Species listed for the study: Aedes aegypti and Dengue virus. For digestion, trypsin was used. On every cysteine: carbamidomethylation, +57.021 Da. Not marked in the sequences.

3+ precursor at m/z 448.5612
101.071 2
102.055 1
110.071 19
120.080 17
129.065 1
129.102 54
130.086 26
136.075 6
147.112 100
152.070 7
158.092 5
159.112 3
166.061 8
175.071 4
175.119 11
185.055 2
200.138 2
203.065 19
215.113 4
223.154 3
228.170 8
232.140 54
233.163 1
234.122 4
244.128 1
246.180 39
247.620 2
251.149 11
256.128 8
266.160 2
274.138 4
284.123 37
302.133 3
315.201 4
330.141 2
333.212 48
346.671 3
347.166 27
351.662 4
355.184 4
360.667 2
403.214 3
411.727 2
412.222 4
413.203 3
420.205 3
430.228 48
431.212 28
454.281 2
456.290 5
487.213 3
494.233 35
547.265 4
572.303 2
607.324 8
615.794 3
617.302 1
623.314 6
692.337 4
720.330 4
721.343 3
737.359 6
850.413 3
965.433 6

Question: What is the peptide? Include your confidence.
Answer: IHKDENLFDGR
Confidence in the match: 0.99
Competing matches: -

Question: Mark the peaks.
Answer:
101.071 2 ?
102.055 1 immonium E
110.071 19 immonium H
120.080 17 immonium F
129.065 1 ?
129.102 54 ?
130.086 26 ?
136.075 6 ?
147.112 100 ?
152.070 7 ?
158.092 5 y1-NH3
159.112 3 ?
166.061 8 ?
175.071 4 ?
175.119 11 y1
185.055 2 ?
200.138 2 ?
203.065 19 ?
215.113 4 y2-NH3
223.154 3 a2
228.170 8 ?
232.140 54 y2
233.163 1 ?
234.122 4 ?
244.128 1 ?
246.180 39 ?
247.620 2 y4^2
251.149 11 b2
256.128 8 ?
266.160 2 ?
274.138 4 ?
284.123 37 ?
302.133 3 ?
315.201 4 ?
330.141 2 y3-NH3
333.212 48 ?
346.671 3 ?
347.166 27 y3
351.662 4 ?
355.184 4 ?
360.667 2 b6-NH3^2
403.214 3 ?
411.727 2 ?
412.222 4 ?
413.203 3 ?
420.205 3 ?
430.228 48 ?
431.212 28 ?
454.281 2 ?
456.290 5 ?
487.213 3 internal KDEN
494.233 35 y4
547.265 4 y9^2
572.303 2 ?
607.324 8 y5
615.794 3 y10^2
617.302 1 ?
623.314 6 b5
692.337 4 ?
720.330 4 b6-NH3
721.343 3 ?
737.359 6 b6
850.413 3 y7
965.433 6 y8